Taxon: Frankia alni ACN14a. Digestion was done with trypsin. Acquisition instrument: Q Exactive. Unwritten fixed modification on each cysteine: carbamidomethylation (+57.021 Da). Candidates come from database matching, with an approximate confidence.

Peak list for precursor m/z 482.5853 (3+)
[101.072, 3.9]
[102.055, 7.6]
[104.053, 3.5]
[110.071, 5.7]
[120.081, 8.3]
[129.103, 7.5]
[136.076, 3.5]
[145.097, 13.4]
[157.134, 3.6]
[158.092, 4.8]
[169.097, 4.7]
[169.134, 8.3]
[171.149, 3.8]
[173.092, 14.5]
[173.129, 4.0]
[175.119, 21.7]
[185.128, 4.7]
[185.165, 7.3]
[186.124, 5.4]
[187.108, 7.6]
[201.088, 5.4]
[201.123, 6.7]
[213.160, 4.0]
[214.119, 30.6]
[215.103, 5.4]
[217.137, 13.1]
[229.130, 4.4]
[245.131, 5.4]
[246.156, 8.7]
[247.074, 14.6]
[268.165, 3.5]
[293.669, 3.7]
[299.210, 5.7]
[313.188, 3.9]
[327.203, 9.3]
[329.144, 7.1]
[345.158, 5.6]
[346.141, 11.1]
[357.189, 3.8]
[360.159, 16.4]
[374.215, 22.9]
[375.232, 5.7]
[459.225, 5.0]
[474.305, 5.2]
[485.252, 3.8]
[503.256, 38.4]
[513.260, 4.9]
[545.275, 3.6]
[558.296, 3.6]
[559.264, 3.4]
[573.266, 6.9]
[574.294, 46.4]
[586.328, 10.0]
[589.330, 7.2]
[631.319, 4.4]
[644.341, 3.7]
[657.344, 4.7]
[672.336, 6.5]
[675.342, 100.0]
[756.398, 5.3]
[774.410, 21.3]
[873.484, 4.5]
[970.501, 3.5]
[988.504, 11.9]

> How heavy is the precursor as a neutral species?
Computed: 1444.734 Da. Method: (m/z − 1.00728) × 3.

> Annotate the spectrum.
175.119 (y1 +R); 246.156 (y2 +A); 374.215 (y3 +Q); 503.256 (y4 +E); 574.294 (y5 +A); 675.342 (y6 +T); 774.410 (y7 +V); 873.484 (y8 +V); 988.504 (y9 +D); 214.119 (b3 +GGV); 327.203 (b4 +I); 573.266 (b6 +MD); 672.336 (b7 +V); 158.092 (y1-NH3); 229.130 (y2-NH3); 357.189 (y3-NH3); 485.252 (y4-H2O); 756.398 (y7-H2O); 970.501 (y9-H2O); 186.124 (a3); 299.210 (a4); 545.275 (a6); 644.341 (a7); 145.097 (int(TA-CO)); 173.092 (int(TA)); 173.129 (int(VT-CO)); 185.165 (int(VI-CO)); 187.108 (int(DV-CO)); 201.088 (int(AE)); 201.123 (int(VT)); 213.160 (int(VI)); 215.103 (int(DV)); 217.137 (int(IM-CO)); 245.131 (int(IM)); 247.074 (int(MD)); 329.144 (int(AEQ)); 346.141 (int(MDV)); 360.159 (int(IMD)); 459.225 (int(VIMD)); 101.072 (Q immonium); 102.055 (E immonium); 104.053 (M immonium)

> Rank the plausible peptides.
GGVIMDVVTAEQAR
Reliability: almost certain, 99%
Other possibilities: n/a

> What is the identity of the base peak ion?
The peak at m/z 675.342 is y6: the last 6 residues (TAEQAR), charge 1+.

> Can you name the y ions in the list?
y1, y2, y3, y4, y5, y6, y7, y8 and y9.